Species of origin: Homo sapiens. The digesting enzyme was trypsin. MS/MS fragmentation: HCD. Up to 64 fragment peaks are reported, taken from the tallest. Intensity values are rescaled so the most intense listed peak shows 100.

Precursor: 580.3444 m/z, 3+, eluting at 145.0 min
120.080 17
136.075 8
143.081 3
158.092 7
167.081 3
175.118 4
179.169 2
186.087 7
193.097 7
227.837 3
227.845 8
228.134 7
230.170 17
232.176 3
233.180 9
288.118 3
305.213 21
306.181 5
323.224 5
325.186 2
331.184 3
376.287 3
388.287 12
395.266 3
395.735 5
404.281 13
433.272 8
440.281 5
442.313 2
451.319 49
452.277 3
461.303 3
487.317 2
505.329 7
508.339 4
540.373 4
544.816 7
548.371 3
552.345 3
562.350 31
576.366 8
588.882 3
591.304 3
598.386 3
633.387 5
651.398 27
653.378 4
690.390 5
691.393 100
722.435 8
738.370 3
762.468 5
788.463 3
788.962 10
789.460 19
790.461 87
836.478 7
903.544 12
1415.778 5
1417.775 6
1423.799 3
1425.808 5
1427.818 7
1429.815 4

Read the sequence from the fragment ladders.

The precursor sits at m/z 580.3444 with charge 3+, so the neutral mass is 1738.011 Da.

y-ion ladder, read starting at the C-terminus, from H2O plus a proton (19.018):
y1 451.319: +432.301 = K(+304.21)
y3 651.398: +200.079 = a gap consistent with A + E
y4 722.435: +71.037 = A
y5 836.478: +114.043 = N
How far from the last y ion to MH+? 902.54 = a gap (residues unknown)

The b series goes from the N-terminus, and its starting value is a proton (1.007):
b1 404.281: +403.274 = V with the terminal +304.21
b2 505.329: +101.048 = T
b3 576.366: +71.037 = A
b4 691.393: +115.027 = D
b5 790.461: +99.068 = V
b6 903.544: +113.083 = L/I

Sequence with mass gaps: (+304.21)-VTADVLNA[200.079 Da]K(+304.21). Mass does not tell L from I, so L stands for either.

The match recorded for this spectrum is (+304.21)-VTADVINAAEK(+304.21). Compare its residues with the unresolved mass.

200.079 = AE (calculated 200.080)
The whole peptide comes to 1738.012 Da, against 1738.011 measured.

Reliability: 0.99
Identified fragments: int(AA) 143.081, int(NA-CO) 158.092, int(NA) 186.087, int(IN) 228.134, int(TAD) 288.118, cleaved tag 305.213, a1 376.287, b1 404.281, y1 451.319, b2-H2O 487.317, b2 505.329, a3 548.371, y2-H2O 562.350, b3 576.366, y3-H2O 633.387, y3 651.398, b4 691.393, y4 722.435, a5 762.468, b5 790.461, y5 836.478, b6 903.544